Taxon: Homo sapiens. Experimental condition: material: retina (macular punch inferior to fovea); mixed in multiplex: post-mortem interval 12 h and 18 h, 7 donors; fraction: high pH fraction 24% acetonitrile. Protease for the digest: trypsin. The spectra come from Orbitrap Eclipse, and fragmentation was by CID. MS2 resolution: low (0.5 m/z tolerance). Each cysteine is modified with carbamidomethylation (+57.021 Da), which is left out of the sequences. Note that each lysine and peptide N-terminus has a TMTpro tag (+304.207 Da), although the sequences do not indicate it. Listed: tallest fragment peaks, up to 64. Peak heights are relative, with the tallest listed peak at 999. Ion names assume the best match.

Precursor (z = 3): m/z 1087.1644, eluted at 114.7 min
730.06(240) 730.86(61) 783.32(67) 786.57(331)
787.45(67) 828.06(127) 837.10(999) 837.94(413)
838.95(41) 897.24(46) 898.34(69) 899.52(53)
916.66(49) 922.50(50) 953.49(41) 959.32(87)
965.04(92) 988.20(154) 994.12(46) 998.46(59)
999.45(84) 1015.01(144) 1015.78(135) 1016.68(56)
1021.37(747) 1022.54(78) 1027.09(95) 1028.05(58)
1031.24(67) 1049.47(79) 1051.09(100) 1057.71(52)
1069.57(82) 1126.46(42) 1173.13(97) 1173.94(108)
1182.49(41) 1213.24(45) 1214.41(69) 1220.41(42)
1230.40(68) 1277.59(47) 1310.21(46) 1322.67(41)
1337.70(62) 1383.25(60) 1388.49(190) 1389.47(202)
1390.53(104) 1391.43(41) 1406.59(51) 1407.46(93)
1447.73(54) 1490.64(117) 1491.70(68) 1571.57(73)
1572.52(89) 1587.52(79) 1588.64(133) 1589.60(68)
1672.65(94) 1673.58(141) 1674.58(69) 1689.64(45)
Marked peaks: b10(2+) (730.06); b4 (783.32); b11(2+) (786.57); b12-18(2+) (828.06); b12(2+) (837.10); b14(2+) (959.32); b6 (998.46); b18-18(2+) (1173.13); y12 (1490.64); y12+i (1491.70); b12 (1672.65)
Leading candidate: AMFESQSEDELTPFDMSIQCIQSVY (probable, 90%)
Mods: only the fixed ones | Formula: C135[13C]7H216N30[15N]2O49S3 | Bonds covered: 7 of 24 | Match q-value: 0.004 | From protein: X-ray repair cross-complementing protein 6 (XRCC6, P12956) | Position in protein: 47-71 | Measured neutral mass: 3258.471 Da | Cleavage: one end was not made by the enzyme | Residues whose order the peaks leave open: A1-E4, S5-Q6, S7-E10, D15-Y25